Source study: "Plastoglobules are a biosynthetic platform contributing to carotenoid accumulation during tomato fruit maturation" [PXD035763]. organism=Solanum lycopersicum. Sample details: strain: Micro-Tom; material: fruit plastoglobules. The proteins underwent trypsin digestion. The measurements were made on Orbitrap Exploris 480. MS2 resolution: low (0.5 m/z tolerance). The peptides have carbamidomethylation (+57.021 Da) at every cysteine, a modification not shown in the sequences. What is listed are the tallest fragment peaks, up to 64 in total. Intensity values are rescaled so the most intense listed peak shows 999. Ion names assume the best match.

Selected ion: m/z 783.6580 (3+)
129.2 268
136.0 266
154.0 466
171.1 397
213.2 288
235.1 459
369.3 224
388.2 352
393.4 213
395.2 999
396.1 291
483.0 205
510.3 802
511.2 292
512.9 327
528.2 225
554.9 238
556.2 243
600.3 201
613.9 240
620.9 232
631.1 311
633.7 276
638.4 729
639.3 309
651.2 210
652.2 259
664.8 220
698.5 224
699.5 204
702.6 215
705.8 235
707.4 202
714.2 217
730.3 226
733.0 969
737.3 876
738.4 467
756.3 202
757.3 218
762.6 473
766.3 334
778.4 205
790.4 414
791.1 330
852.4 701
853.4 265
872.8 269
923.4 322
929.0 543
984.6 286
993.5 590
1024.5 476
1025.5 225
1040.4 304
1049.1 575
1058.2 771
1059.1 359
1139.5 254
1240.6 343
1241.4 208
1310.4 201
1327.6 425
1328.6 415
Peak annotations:
* 395.2 = y3 +YGR
* 510.3 = y4 +D
* 638.4 = y5 +K
* 737.3 = y6 +V
* 369.3 = y6^2
* 852.4 = y7 +D
* 923.4 = y8 +A
* 1024.5 = y9 +T
* 512.9 = y9^2
* 1139.5 = y10 +D
* 1240.6 = y11 +T
* 620.9 = y11^2
* 1327.6 = y12 +S
* 733.0 = y13^2 +H
* 790.4 = y14^2 +D
* 929.0 = y16^2 +NY
* 993.5 = y17^2 +E
* 1058.2 = y18^2 +E
* 235.1 = b2 +SM(ox)
* 714.2 = b12^2
* 652.2 = b17^3
* 984.6 = y17-H2O^2
* 136.0 = imm. Y
* 396.1 = y3 isotope
* 511.2 = y4 isotope
* 639.3 = y5 isotope
* 738.4 = y6 isotope
* 853.4 = y7 isotope
* 1025.5 = y9 isotope
* 1241.4 = y11 isotope
* 1328.6 = y12 isotope
Proposed peptide: SM(ox)EENYDHSTDTADVKDYGR (prob. 99%)
Elemental formula: C95H141N27O41S; Theoretical neutral mass: 2347.9499 Da; Intensity explained: 60%; Bond coverage: 15 of 19; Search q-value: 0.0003; Species: Solanum lycopersicum; Measured neutral mass: 2347.952 Da; Residues the ladder does not order: S1-M2, N5-Y6, Y18-R20